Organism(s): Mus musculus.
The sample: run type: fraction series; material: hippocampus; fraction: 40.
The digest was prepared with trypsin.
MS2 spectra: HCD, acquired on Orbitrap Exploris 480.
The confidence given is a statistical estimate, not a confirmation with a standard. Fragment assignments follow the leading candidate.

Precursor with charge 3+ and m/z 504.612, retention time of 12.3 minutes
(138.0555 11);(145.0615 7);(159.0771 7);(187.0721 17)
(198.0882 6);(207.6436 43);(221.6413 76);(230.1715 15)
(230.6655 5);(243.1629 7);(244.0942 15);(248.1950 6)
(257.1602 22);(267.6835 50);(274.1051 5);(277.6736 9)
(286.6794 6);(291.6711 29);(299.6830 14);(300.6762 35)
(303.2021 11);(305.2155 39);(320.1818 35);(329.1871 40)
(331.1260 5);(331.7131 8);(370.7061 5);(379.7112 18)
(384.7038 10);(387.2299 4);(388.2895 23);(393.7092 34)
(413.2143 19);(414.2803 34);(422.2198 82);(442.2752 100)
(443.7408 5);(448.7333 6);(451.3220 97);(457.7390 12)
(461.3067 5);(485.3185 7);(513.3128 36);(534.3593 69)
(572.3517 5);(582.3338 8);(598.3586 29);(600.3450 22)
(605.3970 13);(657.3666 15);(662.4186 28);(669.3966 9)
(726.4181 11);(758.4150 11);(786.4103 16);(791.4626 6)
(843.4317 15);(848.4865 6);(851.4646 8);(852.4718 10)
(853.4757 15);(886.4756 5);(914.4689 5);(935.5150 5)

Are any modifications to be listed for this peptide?
Yes. Present: a TMTpro tag on the N-terminus, oxidation on M8 and a TMTpro tag on K9.

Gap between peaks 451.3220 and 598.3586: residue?
The distance between the peaks is 147.0366, which fits the residue mass of methionine (M) with oxidation, 147.0354.

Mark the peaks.
451.3220 is y1; 598.3586 is y2; 299.6830 is y2++; 669.3966 is y3; 726.4181 is y4; 442.2752 is b1; 221.6413 is b1++; 513.3128 is b2; 257.1602 is b2++; 600.3450 is b3; 300.6762 is b3++; 657.3666 is b4; 329.1871 is b4++; 786.4103 is b5; 393.7092 is b5++; 843.4317 is b6; 422.2198 is b6++; 914.4689 is b7; 457.7390 is b7++; 534.3593 is y2-CH4SO; 267.6835 is y2-CH4SO++; 605.3970 is y3-CH4SO; 662.4186 is y4-CH4SO; 791.4626 is y5-CH4SO; 848.4865 is y6-CH4SO; 935.5150 is y7-CH4SO; 582.3338 is b3-H2O; 291.6711 is b3-H2O++; 320.1818 is b4-H2O++; 384.7038 is b5-H2O++; 413.2143 is b6-H2O++; 448.7333 is b7-H2O++; 414.2803 is a1; 485.3185 is a2; 572.3517 is a3; 758.4150 is a5; 886.4756 is a7; 145.0615 is int SG; 159.0771 is int AS; 187.0721 is int GE; 244.0942 is int GEG; 274.1051 is int SGE; 331.1260 is int SGEG; 305.2155 is cleaved tag

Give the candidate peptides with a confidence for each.
1) [+304.2071]-HASGEGAM[+15.9949]K[+304.2071] (99%)

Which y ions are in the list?
y1, y2, y3 and y4.

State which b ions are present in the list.
b1, b2, b3, b4, b5, b6 and b7.